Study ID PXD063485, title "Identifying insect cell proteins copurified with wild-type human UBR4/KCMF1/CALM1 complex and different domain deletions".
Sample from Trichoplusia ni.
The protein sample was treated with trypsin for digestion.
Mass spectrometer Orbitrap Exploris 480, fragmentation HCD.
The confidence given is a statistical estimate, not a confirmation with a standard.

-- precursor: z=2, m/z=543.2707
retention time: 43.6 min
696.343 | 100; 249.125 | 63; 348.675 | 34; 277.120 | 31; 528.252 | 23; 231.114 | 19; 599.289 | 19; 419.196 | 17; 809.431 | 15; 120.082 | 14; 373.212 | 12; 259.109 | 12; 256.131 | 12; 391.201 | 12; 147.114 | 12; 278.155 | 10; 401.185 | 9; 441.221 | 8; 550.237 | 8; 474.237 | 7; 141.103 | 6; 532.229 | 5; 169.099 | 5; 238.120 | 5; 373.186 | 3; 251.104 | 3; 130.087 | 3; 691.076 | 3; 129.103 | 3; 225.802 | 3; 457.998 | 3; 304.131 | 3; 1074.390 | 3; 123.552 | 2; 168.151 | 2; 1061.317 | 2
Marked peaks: 120.08 -> immonium F, 129.10 -> y1-H2O, 130.09 -> y1-NH3, 141.10 -> PA-CO internal, 147.11 -> y1, 169.10 -> PA internal, 238.12 -> PAS-H2O internal, 249.13 -> a2, 251.10 -> SY internal, 256.13 -> PAS internal, 259.11 -> b2-H2O, 277.12 -> b2, 278.16 -> y2, 348.68 -> y6 2+, 419.20 -> PASY internal, 441.22 -> y3, 528.25 -> y4, 550.24 -> PASYM internal, 599.29 -> y5, 696.34 -> y6, 809.43 -> y7
Peptide call: EFLPASYMK
Estimated confidence: high
Mods: none; Chemical formula: C51H76N10O14S; Explained intensity: 82%; Backbone bonds with an ion: 7 of 8; Neutral mass: 1084.527 Da; Order not shown by the fragments: E1-F2